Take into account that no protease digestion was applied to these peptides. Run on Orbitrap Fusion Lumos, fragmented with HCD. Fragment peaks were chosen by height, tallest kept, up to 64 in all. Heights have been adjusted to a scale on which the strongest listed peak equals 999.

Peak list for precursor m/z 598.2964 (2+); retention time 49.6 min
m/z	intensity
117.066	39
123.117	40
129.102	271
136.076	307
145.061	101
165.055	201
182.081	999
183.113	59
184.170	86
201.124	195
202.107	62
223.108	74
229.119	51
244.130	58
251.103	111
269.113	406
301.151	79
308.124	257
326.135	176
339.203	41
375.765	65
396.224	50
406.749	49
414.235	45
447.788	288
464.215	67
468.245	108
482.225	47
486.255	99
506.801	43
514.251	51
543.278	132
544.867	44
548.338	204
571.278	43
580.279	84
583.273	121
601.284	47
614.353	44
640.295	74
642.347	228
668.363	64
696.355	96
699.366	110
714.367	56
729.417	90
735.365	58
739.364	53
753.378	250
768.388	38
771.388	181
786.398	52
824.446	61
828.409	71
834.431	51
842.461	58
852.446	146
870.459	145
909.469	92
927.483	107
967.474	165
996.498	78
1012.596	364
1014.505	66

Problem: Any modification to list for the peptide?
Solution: No reportable modification.

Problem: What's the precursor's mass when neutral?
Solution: 1194.578 Da, calculated as (m/z − 1.00728) × 2.

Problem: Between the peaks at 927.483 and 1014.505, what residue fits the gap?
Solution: Subtraction gives 87.022, which matches the residue mass of serine (S) (87.032).

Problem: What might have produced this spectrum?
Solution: EVKEDIGVGSY (0.99)

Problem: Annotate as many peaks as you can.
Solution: 117.07 internal-GS-CO, 136.08 immonium Y, 145.06 internal-GS, 182.08 y1, 201.12 a2, 229.12 b2, 244.13 internal-VGS, 251.10 y2-H2O, 269.11 y2, 301.15 internal-GVGS, 308.12 y3-H2O, 326.14 y3, 339.20 b3-H2O, 464.22 y5-H2O, 468.25 b4-H2O, 482.23 y5, 486.26 b4, 583.27 b5-H2O, 601.28 b5, 696.36 b6-H2O, 714.37 b6, 753.38 b7-H2O, 771.39 b7, 842.46 a8, 852.45 b8-H2O, 870.46 b8, 909.47 b9-H2O, 927.48 b9, 967.47 y9, 996.50 b10-H2O, 1014.51 b10

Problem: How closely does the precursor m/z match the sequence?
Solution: The expected m/z is 598.2957, making the error +1.2 ppm.

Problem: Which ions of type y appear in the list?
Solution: y1, y2, y3, y5 and y9.

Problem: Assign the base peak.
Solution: m/z 182.081: y1, the last residue (Y), charge 1+.

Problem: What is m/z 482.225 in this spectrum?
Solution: m/z 482.225 = y5; the last 5 residues (GVGSY), charge 1+.